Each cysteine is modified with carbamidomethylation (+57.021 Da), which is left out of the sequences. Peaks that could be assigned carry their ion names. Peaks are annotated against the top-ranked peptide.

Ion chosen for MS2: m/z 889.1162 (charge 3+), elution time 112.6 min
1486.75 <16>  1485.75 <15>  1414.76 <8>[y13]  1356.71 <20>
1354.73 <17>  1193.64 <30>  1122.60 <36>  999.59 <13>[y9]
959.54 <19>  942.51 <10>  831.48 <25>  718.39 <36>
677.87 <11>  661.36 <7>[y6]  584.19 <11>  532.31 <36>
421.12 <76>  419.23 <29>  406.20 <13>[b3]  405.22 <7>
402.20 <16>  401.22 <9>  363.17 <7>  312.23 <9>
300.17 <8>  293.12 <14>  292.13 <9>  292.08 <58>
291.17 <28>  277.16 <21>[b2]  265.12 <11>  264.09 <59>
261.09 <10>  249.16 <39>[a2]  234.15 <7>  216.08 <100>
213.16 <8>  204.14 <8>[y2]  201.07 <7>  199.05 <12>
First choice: LYEYLGYWYTEANPLKLTQN(+0.98)GK
Assignment confidence: leaning, 75%
Also possible: none
Neutral mass: 2664.327 Da

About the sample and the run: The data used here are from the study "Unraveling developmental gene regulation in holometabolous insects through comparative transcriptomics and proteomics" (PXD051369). In terms of species, the sample is from Bombyx mori. The sample: material: whole animal; time: egg, freshly laid (white); stage: egg. For digestion, trypsin was used. Fragment spectra were generated by HCD and measured on Orbitrap Exploris 480.